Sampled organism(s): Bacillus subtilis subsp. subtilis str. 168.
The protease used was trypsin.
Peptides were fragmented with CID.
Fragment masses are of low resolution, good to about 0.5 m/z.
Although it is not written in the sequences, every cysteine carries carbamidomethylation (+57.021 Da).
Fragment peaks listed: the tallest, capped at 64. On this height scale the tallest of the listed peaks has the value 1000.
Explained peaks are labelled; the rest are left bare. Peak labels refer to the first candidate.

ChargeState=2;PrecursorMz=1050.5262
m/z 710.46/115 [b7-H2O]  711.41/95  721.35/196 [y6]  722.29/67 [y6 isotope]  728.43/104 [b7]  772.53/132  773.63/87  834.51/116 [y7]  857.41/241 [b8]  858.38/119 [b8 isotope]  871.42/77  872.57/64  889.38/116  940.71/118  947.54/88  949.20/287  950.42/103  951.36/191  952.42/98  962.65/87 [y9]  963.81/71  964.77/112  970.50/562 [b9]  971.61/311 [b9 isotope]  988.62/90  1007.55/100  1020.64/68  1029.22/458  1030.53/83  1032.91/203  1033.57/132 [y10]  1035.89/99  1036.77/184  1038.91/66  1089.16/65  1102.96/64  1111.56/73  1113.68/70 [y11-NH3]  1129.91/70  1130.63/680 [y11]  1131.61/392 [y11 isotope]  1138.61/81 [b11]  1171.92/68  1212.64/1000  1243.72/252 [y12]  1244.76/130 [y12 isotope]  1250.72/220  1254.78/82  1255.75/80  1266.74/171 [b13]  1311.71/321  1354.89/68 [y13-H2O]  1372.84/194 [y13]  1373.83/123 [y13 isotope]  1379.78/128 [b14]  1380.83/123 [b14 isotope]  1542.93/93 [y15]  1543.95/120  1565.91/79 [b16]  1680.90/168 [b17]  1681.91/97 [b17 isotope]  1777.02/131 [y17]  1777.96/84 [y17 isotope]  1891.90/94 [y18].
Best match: HADSFGIELPAGAISVDWSK
Confidence in the match: confident, 99%
Modified residues: none; Elemental formula: C95H142N24O30; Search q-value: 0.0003; From protein: Dihydrolipoyl dehydrogenase (acoL, O34324); Residues: 61-80; Protein's organism: Bacillus subtilis; Order taken from the database: H1-A2, S4-F5, G6-I7, G12-A13, S15-V16, W18-K20